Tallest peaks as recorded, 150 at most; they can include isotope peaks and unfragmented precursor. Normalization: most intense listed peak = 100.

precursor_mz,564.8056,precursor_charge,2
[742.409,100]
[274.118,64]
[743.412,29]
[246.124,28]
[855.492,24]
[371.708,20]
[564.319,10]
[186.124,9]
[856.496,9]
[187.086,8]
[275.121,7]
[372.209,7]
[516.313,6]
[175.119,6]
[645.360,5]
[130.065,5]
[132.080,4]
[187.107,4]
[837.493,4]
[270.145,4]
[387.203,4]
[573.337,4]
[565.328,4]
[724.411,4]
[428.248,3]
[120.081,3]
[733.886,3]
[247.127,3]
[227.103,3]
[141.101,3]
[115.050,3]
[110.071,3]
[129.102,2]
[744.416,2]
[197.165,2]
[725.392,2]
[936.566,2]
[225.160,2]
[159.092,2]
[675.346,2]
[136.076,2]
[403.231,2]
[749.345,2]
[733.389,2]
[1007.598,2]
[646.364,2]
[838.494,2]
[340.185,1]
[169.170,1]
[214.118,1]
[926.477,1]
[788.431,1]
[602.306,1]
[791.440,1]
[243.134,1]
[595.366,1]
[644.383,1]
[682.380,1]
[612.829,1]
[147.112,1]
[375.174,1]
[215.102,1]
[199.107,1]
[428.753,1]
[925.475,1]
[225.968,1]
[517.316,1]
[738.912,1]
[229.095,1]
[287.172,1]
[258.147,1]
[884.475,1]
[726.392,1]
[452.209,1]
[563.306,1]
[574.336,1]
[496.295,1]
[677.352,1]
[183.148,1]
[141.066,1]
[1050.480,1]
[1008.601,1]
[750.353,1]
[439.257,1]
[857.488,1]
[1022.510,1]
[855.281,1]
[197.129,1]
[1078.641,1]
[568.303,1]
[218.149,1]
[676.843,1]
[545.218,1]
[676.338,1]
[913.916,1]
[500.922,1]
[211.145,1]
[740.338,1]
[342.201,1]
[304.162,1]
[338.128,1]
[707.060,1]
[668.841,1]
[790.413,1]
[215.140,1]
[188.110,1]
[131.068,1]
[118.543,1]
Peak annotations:
y1 175.119
y2 304.162
y3 403.231
y4 516.313
y5 645.360
y6 742.409
y6(2+) 371.708
y7 855.492
y7(2+) 428.248
b2 274.118
b3 387.203
a2 246.124
int LP-28 183.148
int PE-28 199.107
int LP 211.145
int EL-28 215.140
int PE 227.103
int EL 243.134
int LPE 340.185
int ELV 342.201
int PELV 439.257
Imm-W 159.092
a2 iso1 247.127
b2 iso1 275.121
y6(2+) iso1 372.209
y7(2+) iso1 428.753
y4 iso1 517.316
y5 iso1 646.364
y6 iso1 743.412
y6 iso2 744.416
y7 iso1 856.496
Best hit: SWLPELVER, very strong, 99%
Mods: none | Molecular formula: C52H81N13O15 | Error: -0.8 ppm | Matched intensity: 70% | Bonds covered: 7 of 8 | Order not shown by the fragments: S1-W2

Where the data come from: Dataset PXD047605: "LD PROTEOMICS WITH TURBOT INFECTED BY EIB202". This sample is of Scophthalmus maximus origin. Sample details: material: liver lipid droplets; time: 48 hours post-injection; treatment: PBS injection (control). Digested with trypsin. The mass spectrometer used was Q Exactive HF, with HCD as the fragmentation method.